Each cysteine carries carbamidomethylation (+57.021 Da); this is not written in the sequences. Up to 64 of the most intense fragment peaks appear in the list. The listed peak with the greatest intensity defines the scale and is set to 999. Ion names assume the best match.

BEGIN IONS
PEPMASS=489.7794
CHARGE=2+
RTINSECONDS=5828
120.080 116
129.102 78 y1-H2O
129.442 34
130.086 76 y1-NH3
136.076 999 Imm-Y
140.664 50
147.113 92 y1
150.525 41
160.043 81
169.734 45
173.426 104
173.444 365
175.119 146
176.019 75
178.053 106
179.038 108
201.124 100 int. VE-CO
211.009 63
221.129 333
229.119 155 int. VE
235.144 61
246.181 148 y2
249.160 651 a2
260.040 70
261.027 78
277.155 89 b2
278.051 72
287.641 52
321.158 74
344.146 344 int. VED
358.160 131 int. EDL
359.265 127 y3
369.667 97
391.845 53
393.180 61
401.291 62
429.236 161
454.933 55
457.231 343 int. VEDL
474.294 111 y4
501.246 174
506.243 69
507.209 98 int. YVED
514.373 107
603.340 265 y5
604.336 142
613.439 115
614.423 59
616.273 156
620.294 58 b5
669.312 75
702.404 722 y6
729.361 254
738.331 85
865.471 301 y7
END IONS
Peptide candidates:
* LYVEDLVK | 0.99
Modifications: none
Chemical formula: C46H75N9O14
Precursor mass error: +0.9 ppm
Cleavages seen: 7 of 7
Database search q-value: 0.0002
Organism: Mus musculus
Measured neutral mass: 977.544 Da
Residues the ladder does not order: none

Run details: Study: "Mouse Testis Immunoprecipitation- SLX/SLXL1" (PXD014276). Sample species: Mus musculus. Sample conditions: material: testis lysate; treatment: SLX/SLXL1 antibody immunoprecipitation. Protein cleavage by trypsin. How were the ions fragmented? By HCD.